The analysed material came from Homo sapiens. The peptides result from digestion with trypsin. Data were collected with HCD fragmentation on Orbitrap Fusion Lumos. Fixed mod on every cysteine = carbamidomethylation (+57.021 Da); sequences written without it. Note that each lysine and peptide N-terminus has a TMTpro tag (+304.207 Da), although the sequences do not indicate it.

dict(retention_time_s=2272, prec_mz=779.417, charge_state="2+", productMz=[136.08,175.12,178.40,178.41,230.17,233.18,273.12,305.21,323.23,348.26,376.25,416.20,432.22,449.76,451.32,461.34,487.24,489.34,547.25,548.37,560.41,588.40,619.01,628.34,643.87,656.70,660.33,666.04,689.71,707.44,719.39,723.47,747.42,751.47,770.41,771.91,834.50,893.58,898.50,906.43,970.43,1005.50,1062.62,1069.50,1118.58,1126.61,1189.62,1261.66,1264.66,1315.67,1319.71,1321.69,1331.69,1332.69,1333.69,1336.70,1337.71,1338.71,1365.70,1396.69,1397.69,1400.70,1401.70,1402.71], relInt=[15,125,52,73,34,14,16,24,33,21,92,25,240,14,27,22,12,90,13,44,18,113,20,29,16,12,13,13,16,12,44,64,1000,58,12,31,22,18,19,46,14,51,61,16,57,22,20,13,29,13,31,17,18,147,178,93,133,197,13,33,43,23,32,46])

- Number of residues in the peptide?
  Length: 11 residues.

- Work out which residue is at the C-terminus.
  R, arginine.

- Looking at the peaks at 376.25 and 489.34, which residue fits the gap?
  For a gap of 113.09, the match is leucine or isoleucine (L/I), with residue mass 113.08.

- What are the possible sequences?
  AIVYM[+15.9949]IDAADR (prob. 99%)

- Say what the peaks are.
  imm Y (136.08); y(1) (175.12); y(2)-NH3 (273.12); tag ion (305.21); a(1) (348.26); b(1) (376.25); y(4) (432.22); a(2) (461.34); b(2) (489.34); y(5) (547.25); a(3) (560.41); b(3) (588.40); y(6) (660.33); a(4) (723.47); prec-CH4SO++ (747.42); b(4) (751.47); prec-H2O++ (770.41); b(5)-CH4SO (834.50); b(5) (898.50); y(8)-CH4SO (906.43); y(8) (970.43); y(9)-CH4SO (1005.50); b(7)-CH4SO (1062.62); y(9) (1069.50); y(10)-CH4SO (1118.58); b(7) (1126.61); b(10)-CH4SO (1319.71); b(10)-H2O (1365.70)